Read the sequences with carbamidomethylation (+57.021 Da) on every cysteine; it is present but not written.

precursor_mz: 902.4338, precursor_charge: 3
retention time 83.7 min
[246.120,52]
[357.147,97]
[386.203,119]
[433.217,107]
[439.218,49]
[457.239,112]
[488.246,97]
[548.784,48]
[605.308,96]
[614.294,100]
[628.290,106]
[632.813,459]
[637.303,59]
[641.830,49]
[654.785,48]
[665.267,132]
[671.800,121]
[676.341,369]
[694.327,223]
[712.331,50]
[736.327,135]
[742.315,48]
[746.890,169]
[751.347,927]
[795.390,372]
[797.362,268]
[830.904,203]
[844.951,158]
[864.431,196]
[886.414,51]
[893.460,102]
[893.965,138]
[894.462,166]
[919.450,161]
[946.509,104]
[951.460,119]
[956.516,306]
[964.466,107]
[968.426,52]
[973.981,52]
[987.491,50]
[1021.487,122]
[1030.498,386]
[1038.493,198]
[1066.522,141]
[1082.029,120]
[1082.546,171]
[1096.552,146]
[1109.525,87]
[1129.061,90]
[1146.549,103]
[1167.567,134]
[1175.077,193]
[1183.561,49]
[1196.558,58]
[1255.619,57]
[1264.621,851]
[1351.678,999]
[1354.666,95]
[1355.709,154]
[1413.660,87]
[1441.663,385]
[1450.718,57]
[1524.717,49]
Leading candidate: GGNQGEGAAEREVSVPTFSWEEIQK [0.90]
Calculated mass: 2704.2729 Da
Precursor mass error: +2.5 ppm
Explained intensity: 31%
Bond coverage: 10 of 24
Protein: Acyl-CoA 6-desaturase (FADS2, O95864)
Position in protein: 4-28
Organism: Homo sapiens
Observed mass: 2704.280 Da
Order not fixed by the main ion series: G1-Q4, G7-A9, E10-V13, S19-K25
Peaks accounted for: 1264.621 = y10; 632.813 = y10²⁺; 1441.663 = b15; 830.904 = y14-H2O²⁺; 1175.077 = y21²⁺; 919.450 = y7; 1066.522 = y8; 1167.567 = y9; 1021.487 = b20-H2O²⁺; 671.800 = b14²⁺; 1082.029 = y19²⁺; 628.290 = b13²⁺; 1146.549 = y20²⁺; 357.147 = b4; 1413.660 = a15; 1450.718 = y12; 973.981 = y16-NH3²⁺; 712.331 = b15-H2O²⁺; 742.315 = b9

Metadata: Sample origin: Homo sapiens. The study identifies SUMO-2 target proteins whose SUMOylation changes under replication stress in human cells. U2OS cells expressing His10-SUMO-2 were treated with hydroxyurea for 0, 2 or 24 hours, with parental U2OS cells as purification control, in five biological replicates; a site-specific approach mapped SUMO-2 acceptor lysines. Sample conditions: strain: U2OS; treatment: hydroxyurea; time: 24 h; extract: His10-SUMO-2 conjugate purification (denaturing). Digestion enzyme: trypsin. The spectra were recorded with HCD fragmentation.